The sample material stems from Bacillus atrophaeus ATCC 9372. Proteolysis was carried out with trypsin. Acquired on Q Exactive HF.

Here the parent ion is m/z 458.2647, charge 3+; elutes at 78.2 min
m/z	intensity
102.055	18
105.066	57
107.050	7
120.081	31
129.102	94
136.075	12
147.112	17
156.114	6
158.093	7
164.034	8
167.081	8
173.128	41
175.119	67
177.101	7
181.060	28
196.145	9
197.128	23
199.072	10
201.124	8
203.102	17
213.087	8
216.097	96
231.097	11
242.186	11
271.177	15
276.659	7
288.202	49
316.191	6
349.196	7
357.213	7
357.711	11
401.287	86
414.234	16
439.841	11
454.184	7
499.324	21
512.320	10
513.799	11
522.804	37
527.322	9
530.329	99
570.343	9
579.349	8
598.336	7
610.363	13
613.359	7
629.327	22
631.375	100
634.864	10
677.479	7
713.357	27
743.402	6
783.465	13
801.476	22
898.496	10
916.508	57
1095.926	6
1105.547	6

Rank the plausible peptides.
SQIKDGLTEILR
Conf.: secure, 99%

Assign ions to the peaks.
631.375 y(5), 530.329 y(4), 216.097 b(2), 401.287 y(3), 175.119 y(1), 916.508 y(8), 288.202 y(2), 522.804 y(9)^2+, 629.327 b(6), 801.476 y(7), 102.055 immonium E, 203.102 internal TE-CO, 414.234 internal IKDG, 271.177 y(2)-NH3, 783.465 y(7)-H2O, 231.097 internal TE, 242.186 internal IK, 513.799 y(9)-H2O^2+, 898.496 y(8)-H2O, 512.320 y(4)-H2O, 199.072 b(2)-NH3, 634.864 y(11)-NH3^2+, 570.343 y(10)-H2O^2+, 213.087 internal TE-H2O, 579.349 y(10)^2+, 357.213 internal IKD, 613.359 y(5)-H2O, 158.093 y(1)-NH3, 316.191 y(5)^2+

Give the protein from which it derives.
YloU (BATR1942_05710, A0ABM5LWK9), residues 40 to 51.

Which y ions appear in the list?
y1, y2, y3, y4, y5, y7, y8, y9 and y10.

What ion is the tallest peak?
The ion observed at m/z 631.375 is y(5). It represents the last 5 residues (TEILR), charge 1+.

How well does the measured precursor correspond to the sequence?
Calc. m/z 458.2647, error +0.1 ppm.